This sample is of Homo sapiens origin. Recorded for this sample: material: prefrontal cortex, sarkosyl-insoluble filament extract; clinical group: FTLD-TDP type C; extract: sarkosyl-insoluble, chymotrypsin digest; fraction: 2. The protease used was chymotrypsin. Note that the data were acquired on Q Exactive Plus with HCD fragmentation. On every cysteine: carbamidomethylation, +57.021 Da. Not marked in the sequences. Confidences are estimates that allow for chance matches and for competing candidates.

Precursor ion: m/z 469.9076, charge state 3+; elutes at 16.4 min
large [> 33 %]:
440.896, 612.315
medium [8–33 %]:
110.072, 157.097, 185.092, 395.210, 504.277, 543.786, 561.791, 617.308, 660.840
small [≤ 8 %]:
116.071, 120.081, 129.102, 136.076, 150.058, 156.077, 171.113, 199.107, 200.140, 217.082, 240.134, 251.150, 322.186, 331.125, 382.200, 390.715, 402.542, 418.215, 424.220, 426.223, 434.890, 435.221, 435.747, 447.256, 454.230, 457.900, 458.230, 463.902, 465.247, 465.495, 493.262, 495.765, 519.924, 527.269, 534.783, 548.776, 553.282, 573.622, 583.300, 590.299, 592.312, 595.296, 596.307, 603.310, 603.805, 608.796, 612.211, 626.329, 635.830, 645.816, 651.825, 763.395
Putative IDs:
#1 SPTDNLPRGSRAH (confident)
Mods: none | Formula: C57H94N22O20 | Monoisotopic mass: 1406.7015 Da | Precursor error: -0.4 ppm | Explained intensity: 69% | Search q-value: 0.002 | Source protein: 2',3'-cyclic-nucleotide 3'-phosphodiesterase (CNP, P09543) | Residues: 318-330 | Neutral mass: 1406.701 Da | Termini: one end was not made by the enzyme | Residues the ladder does not order: P7-R8, G9-A12
Assigned peaks:
mz,ion
110.07,imm H
156.08,y(1)
157.10,a(2)
171.11,int. PT-CO
185.09,b(2)
199.11,int. PT
217.08,int. TD
331.13,int. TDN
382.20,y(7)-NH3++
390.72,y(7)++
440.90,y(12)+++
447.26,y(8)++
463.90,precursor-H2O+++
495.77,y(9)-NH3++
504.28,y(9)++
527.27,y(5)
553.28,y(10)-NH3++
561.79,y(10)++
603.31,y(11)-H2O++
603.81,y(11)-NH3++
612.32,y(11)++
660.84,y(12)++
763.40,y(7)-NH3